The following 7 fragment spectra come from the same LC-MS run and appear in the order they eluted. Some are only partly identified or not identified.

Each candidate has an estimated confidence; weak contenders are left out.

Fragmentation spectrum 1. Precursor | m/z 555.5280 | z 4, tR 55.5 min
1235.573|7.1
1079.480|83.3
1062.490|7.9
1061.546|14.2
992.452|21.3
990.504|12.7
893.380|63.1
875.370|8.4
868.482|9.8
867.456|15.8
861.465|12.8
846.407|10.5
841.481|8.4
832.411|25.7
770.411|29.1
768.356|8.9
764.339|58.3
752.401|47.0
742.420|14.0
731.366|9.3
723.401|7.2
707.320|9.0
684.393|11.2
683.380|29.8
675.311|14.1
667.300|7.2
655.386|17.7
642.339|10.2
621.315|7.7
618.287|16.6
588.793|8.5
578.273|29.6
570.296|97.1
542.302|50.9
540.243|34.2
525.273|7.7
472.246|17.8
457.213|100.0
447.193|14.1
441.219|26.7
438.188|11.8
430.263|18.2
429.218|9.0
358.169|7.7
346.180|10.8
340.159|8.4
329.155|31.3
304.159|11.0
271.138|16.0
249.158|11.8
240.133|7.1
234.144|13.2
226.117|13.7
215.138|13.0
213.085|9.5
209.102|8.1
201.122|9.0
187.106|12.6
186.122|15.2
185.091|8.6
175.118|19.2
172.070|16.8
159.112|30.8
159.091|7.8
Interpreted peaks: SV-CO internal (159.11) | NG internal (172.07) | y1 (175.12) | SV internal (187.11) | LS internal (201.12) | VNG internal (271.14) | y2 (304.16) | b3 (329.16) | SVNG internal (358.17) | a4 (429.22) | y7-H2O++ (438.19) | y3 (441.22) | y7++ (447.19) | b4 (457.21) | y9++ (540.24) | a5 (542.30) | b5 (570.30) | y4 (578.27) | y11++ (618.29) | a6 (655.39) | y12++ (675.31) | b6 (683.38) | y5 (707.32) | a7 (742.42) | b7-H2O (752.40) | y6 (764.34) | y14++ (768.36) | b7 (770.41) | y7-H2O (875.37) | y7 (893.38) | y8 (992.45) | y9 (1079.48) | y11 (1235.57)
Candidate sequences:
1. RGDQLLSVNGVSVEGEHHER isolated at M+1 (almost certain, 98%)

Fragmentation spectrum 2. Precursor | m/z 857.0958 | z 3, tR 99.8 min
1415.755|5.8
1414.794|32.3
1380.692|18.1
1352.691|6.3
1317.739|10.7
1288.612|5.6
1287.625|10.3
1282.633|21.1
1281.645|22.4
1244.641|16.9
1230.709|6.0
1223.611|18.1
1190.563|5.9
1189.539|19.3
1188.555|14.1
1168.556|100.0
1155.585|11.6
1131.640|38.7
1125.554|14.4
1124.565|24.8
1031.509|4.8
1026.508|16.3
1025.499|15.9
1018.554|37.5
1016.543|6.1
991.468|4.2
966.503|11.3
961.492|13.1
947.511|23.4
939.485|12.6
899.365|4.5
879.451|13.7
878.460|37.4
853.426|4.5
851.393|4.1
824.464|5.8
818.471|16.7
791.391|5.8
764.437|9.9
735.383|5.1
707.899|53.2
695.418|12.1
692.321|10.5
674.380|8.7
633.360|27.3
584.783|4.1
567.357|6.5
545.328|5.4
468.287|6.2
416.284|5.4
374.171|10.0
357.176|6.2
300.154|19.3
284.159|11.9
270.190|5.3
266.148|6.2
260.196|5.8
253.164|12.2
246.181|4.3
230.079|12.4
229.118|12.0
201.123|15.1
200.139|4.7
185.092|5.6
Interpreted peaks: y2 (246.18) | b2-NH3 (253.16) | b2 (270.19) | EGI internal (300.15) | VQE internal (357.18) | y4 (416.28) | b4 (468.29) | y5 (545.33) | b5 (567.36) | b11++ (584.78) | y6 (674.38) | b6 (695.42) | b7 (824.46) | y8 (878.46) | b8 (939.49) | y9-CH4SO (961.49) | y9 (1025.50) | y9 isotope (1026.51) | y10-CH4SO (1124.57) | b11 (1168.56) | y10 (1188.56) | b12 (1281.65) | y11 (1287.63) | b13 (1380.69)
Candidate sequences:
1. IRPTVQEDGGDIVYM[+15.9949]GFEEGIVK isolated at M+1 (almost certain, 99%)

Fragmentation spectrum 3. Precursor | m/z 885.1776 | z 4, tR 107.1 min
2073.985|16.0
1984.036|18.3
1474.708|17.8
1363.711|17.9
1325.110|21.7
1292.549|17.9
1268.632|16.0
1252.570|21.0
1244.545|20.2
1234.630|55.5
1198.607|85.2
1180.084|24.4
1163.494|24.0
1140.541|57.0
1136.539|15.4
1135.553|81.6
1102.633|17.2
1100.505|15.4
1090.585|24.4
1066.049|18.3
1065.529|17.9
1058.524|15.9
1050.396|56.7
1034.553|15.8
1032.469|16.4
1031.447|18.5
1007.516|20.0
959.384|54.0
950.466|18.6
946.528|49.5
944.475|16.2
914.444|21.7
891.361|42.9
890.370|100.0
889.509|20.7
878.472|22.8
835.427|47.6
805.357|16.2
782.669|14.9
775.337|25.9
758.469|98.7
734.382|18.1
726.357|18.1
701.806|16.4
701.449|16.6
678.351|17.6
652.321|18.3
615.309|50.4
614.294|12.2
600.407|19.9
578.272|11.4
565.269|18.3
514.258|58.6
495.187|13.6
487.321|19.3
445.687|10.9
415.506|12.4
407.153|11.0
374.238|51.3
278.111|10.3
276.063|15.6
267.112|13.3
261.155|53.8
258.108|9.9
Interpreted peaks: y2 (261.16) | C[+57.0215]D internal (276.06) | y3 (374.24) | b7++ (445.69) | y4 (487.32) | b4 (514.26) | y5 (600.41) | b5 (615.31) | y6 (701.45) | y7 (758.47) | b6 (775.34) | y8 (889.51) | b7 (890.37) | y9 (946.53) | b17++ (1031.45) | b8 (1050.40) | y11 (1090.59) | b9 (1163.49) | b23++ (1252.57)
Candidate sequences:
1. REVETC[+57.0215]DC[+57.0215]LQGFQLTHSLGGGTGSGMGTLLINK isolated at M+1 (almost certain, 98%)

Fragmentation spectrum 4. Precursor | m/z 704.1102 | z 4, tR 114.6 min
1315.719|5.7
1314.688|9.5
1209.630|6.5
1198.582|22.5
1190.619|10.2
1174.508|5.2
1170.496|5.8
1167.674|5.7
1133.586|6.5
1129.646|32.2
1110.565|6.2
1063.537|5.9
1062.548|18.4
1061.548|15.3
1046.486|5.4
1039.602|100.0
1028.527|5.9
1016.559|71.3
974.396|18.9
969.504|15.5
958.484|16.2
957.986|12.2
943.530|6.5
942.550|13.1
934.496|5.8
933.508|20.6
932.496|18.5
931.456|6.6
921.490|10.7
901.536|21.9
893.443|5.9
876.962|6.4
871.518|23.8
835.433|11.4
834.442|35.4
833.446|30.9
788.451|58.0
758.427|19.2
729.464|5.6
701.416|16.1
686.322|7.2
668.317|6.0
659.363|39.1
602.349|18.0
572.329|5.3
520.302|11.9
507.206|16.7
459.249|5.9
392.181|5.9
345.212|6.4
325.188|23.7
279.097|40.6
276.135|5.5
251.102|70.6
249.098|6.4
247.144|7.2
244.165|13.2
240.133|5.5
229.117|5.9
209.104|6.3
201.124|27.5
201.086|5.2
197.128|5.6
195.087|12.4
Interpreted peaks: b2 (201.12) | a3 (244.17) | PVQ internal (325.19) | y3 (459.25) | y9++ (520.30) | y4 (572.33) | y5 (659.36) | y6 (758.43) | y7 (871.52) | y8 (942.55) | y9 (1039.60) | y19-NH3++ (1133.59) | y10 (1167.67) | b10 (1174.51)
Candidate sequences:
1. SIAEEEKEEEPVQFQPALVSLFHR isolated at M+1 (highly likely, 90%)

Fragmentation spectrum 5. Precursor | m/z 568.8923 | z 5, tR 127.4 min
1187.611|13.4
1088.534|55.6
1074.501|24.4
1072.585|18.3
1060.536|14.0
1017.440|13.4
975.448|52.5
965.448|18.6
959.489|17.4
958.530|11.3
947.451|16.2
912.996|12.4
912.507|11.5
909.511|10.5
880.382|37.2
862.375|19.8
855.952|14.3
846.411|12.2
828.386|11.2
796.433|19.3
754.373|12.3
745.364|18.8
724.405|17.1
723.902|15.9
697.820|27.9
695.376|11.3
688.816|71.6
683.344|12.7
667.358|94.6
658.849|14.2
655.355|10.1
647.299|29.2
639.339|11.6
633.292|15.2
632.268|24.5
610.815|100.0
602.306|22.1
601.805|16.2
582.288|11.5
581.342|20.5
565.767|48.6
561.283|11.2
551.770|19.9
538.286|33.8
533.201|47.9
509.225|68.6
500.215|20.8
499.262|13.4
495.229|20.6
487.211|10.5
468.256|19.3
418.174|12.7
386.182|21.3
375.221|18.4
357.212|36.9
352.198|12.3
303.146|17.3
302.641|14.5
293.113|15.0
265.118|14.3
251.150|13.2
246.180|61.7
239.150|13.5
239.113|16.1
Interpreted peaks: TH internal (239.11) | y2 (246.18) | HL internal (251.15) | YT internal (265.12) | YE internal (293.11) | b2 (303.15) | THL internal (352.20) | y3-H2O (357.21) | y3 (375.22) | FTH internal (386.18) | b3 (418.17) | VRPD internal (468.26) | FTHL internal (499.26) | b8-H2O++ (500.22) | b8++ (509.23) | b4 (533.20) | y4 (538.29) | y9++ (561.28) | b9++ (565.77) | y10-H2O++ (601.81) | y10-NH3++ (602.31) | y10++ (610.82) | b5 (632.27) | y5 (639.34) | b10++ (647.30) | y11-NH3++ (658.85) | y11++ (667.36) | b11-H2O++ (688.82) | b11++ (697.82) | y12++ (723.90) | y12++ isotope (724.41) | b12-H2O++ (745.36) | b12++ (754.37) | y14++ (855.95) | b7-H2O (862.38) | b7 (880.38) | y15++ (912.51) | y8-H2O (947.45) | y8 (965.45) | b8 (1017.44)
Candidate sequences:
1. C[+71.0371]KDDVFTHLYTLIVRPDNTYEVK (more likely than not, 75%)

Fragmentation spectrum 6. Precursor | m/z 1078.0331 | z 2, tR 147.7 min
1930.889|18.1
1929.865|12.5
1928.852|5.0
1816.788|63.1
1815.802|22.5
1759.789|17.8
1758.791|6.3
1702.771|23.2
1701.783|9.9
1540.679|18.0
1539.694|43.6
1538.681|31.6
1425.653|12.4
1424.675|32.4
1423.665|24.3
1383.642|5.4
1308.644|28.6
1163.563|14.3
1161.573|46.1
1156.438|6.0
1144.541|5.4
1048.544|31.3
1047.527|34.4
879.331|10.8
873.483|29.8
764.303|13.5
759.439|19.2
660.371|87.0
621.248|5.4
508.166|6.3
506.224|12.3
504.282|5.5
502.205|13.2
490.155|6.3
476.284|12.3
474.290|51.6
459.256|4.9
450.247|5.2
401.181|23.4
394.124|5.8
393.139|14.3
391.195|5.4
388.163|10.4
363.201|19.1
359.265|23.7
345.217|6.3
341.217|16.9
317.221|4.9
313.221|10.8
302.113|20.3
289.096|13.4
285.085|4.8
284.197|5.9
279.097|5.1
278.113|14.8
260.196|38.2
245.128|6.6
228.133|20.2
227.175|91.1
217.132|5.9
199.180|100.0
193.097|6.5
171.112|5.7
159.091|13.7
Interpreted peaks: immonium W (159.09) | LG internal (171.11) | a2 (199.18) | b2 (227.18) | LGG internal (228.13) | y2 (260.20) | GGY internal (278.11) | YD internal (279.10) | LLG internal (284.20) | NC[+71.0371] internal (289.10) | WD internal (302.11) | LLGG internal (341.22) | y3 (359.27) | C[+71.0371]NV internal (388.16) | LGGY internal (391.20) | GGYD internal (393.14) | YDD internal (394.12) | VWD internal (401.18) | y4 (474.29) | NC[+71.0371]NV internal (502.21) | y5 (660.37) | y6 (759.44) | y7 (873.48) | y8 (1047.53) | y9-NH3 (1144.54) | y9 (1161.57) | y10 (1308.64) | y11 (1423.67) | y11 isotope (1424.68) | y12 (1538.68) | y12 isotope (1539.69) | y14 (1758.79) | y15 (1815.80)
Candidate sequences:
1. LLLGGYDDFNC[+71.0371]NVWDVLK (more likely than not, 75%)

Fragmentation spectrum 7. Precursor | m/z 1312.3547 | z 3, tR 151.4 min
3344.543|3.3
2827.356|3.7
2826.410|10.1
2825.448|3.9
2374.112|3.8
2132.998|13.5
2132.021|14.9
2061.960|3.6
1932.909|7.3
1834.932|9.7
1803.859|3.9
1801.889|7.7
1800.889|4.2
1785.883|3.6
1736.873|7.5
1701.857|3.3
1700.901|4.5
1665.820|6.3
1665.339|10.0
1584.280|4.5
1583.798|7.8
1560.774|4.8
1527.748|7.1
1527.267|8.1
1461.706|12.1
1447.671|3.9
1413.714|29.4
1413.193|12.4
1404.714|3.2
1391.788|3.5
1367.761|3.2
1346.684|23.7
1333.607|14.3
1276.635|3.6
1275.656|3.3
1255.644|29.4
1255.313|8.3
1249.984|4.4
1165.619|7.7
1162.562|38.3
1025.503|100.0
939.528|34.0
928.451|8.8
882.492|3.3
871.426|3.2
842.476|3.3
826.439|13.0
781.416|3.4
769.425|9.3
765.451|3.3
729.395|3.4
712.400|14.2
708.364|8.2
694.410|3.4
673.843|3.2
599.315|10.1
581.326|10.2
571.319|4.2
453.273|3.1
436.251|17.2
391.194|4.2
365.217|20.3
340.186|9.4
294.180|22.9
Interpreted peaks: PPV internal (294.18) | IPE internal (340.19) | b4 (365.22) | y3 (391.19) | PPVAA internal (436.25) | IPEI internal (453.27) | PEIIQ internal (581.33) | PPVAAY internal (599.32) | y12++ (673.84) | PEIIQI internal (694.41) | y6 (708.36) | b8 (769.43) | y7 (871.43) | b9 (882.49) | y8 (928.45) | y9 (1025.50) | y10 (1162.56) | y34+++ (1255.64) | y11 (1275.66) | y12 (1346.68) | y25-H2O++ (1404.71) | y25++ (1413.71) | y13 (1461.71) | y27++ (1527.27) | y14 (1560.77) | y28++ (1583.80) | y29++ (1665.34) | y32++ (1785.88) | y16 (1803.86) | y17 (1932.91) | y18 (2061.96) | y19 (2133.00) | y21 (2374.11) | y25 (2826.41)
Candidate sequences:
1. GLPPVAAYLNIPEIIQIAQ[+0.9840]ENEVDAIHPGYGFLSER (more likely than not, 75%)
2. GLPPVAAYLNIPEIIQ[+0.9840]IAQENEVDAIHPGYGFLSER (less likely, 10%)
3. GLPPVAAYLN[+0.9840]IPEIIQIAQENEVDAIHPGYGFLSER (less likely, 10%)
The peaks do not settle the modification site.

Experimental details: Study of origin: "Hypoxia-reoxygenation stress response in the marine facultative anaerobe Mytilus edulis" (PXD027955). The sample was prepared from Mytilus edulis. Sample details: material: digestive gland mitochondria; extract: phosphoprotein enrichment; treatment: normoxic control. Protease: trypsin. The mass spectrometer used for acquisition was Q Exactive.